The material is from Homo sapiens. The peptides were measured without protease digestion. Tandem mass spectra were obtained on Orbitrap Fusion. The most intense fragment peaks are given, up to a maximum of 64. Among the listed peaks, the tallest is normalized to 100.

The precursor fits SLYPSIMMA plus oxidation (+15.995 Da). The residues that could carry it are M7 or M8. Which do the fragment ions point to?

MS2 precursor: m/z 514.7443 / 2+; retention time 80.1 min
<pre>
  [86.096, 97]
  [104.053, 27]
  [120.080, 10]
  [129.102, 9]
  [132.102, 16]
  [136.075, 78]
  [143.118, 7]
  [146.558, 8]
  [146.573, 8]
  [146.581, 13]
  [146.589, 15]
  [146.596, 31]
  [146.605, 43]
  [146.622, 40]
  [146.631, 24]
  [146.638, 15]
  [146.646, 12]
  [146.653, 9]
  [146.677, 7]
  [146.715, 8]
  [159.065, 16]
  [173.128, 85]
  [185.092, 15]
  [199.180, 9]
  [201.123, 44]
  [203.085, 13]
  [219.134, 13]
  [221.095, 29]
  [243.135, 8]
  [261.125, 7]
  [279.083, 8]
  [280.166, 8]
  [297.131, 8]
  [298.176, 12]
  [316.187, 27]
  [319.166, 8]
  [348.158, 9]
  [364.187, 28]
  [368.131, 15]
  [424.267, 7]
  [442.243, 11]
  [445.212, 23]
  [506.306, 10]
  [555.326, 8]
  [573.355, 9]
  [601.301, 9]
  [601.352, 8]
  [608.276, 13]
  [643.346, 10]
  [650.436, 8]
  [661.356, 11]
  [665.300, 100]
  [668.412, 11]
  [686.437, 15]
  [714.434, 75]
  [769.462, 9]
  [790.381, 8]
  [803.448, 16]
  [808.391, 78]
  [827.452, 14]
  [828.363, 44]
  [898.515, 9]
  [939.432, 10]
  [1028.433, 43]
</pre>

The location is M7: SLYPSIM[+15.9949]MA. The fragment evidence, y2 at 221.095 and b7 at 808.391, agrees with M7 but not with M8.

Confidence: 99%
Fragment assignments:
- imm. L/I, 86.096
- imm. M, 104.053
- imm. Y, 136.075
- a2, 173.128
- int PS, 185.092
- b2, 201.123
- y2-18, 203.085
- y2, 221.095
- int YP, 261.125
- int M[+15.9949]M, 279.083
- int PSI-18, 280.166
- int PSI, 298.176
- int YPS, 348.158
- b3, 364.187
- y3, 368.131
- int PSIM[+15.9949], 445.212
- y6-64, 601.301
- b6-18, 643.346
- b6, 661.356
- y6, 665.300
- b7-18, 790.381
- b7, 808.391
- y7, 828.363
- b8, 939.432